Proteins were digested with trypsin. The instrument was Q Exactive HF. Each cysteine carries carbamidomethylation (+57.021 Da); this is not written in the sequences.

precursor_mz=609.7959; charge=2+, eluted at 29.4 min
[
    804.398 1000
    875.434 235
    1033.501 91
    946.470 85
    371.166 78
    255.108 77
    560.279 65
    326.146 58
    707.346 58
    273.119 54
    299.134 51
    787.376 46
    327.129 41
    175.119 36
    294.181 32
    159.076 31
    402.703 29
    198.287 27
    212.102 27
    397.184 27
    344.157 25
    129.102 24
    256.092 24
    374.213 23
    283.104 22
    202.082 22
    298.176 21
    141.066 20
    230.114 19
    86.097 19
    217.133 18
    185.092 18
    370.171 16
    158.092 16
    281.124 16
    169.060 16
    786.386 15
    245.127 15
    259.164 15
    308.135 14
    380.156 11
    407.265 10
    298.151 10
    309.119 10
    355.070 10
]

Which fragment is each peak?
175.119 y1+ +R, 374.213 y3+ +QA, 560.279 y5+ +GE, 707.346 y6+ +F, 804.398 y7+ +P, 402.703 y7++, 875.434 y8+ +A, 946.470 y9+ +A, 1033.501 y10+ +S, 273.119 b3+ +ANS, 344.157 b4+ +A, 786.386 y7-H2O+, 787.376 y7-NH3+, 169.060 b2-NH3+, 255.108 b3-H2O+, 256.092 b3-NH3+, 326.146 b4-H2O+, 327.129 b4-NH3+, 397.184 b5-H2O+, 158.092 a2+, 245.127 a3+, 141.066 internal SA-H2O, 159.076 internal SA, 202.082 internal NS, 212.102 internal SAA-H2O, 230.114 internal SAA

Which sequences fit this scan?
ANSAAPFGEQAR, probability 99%

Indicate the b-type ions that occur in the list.
b3 and b4.